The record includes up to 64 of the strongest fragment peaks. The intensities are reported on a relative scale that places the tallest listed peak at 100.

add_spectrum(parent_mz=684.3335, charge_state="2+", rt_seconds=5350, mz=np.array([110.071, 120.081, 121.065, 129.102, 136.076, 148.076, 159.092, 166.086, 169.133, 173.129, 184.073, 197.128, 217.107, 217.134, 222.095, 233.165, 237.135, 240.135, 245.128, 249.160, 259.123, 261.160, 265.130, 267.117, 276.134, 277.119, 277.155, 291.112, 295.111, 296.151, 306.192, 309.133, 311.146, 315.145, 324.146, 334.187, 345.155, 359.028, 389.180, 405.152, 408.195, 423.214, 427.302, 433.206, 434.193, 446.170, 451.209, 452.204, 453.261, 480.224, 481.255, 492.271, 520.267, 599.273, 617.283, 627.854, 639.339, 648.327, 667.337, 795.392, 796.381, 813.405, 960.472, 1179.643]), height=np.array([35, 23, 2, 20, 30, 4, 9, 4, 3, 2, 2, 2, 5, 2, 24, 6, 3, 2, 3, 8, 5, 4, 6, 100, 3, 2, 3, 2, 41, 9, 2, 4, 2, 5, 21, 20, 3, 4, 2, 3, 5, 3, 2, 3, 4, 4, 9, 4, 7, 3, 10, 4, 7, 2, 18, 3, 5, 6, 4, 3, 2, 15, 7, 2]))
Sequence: MYIFPVHWQF (confidence 0.99)
Modified residues: none
Chemical formula: C70H90N14O13S
Calculated monoisotopic mass: 1366.6533 Da
Mass error: -0.6 ppm
Intensity explained: 75%
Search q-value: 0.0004
From protein: SPARC (SPARC, P09486)
Position in protein: 226-235
Observed mass: 1366.652 Da
Fragment annotation: 110.071 imm H, 120.081 imm F, 136.076 imm Y, 148.076 y1-H2O+, 159.092 imm W, 166.086 y1+, 169.133 PV-CO internal, 197.128 PV internal, 217.134 FP-CO internal, 233.165 IF-CO internal, 237.135 VH internal, 245.128 FP internal, 249.160 YI-CO internal, 261.160 IF internal, 267.117 a2+, 276.134 y2-H2O+, 277.119 y2-NH3+, 277.155 YI internal, 295.111 b2+, 296.151 HW-CO internal, 315.145 WQ internal, 324.146 HW internal, 334.187 PVH internal, 408.195 b3+, 423.214 VHW internal, 452.204 HWQ internal, 480.224 y3+, 481.255 FPVH internal, 520.267 PVHW internal, 599.273 y4-H2O+, 617.283 y4+, 648.327 PVHWQ internal, 796.381 y6-NH3+, 813.405 y6+, 960.472 y7+

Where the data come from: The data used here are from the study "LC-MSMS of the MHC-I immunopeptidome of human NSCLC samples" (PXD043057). The material is from Homo sapiens. Sample details: material: lung tumor tissue; clinical group: non-small cell lung carcinoma; extract: MHC class I immunoprecipitation (W6/32), eluted peptides. No protease step here; the peptides were measured undigested. The instrument in this experiment was orbitrap.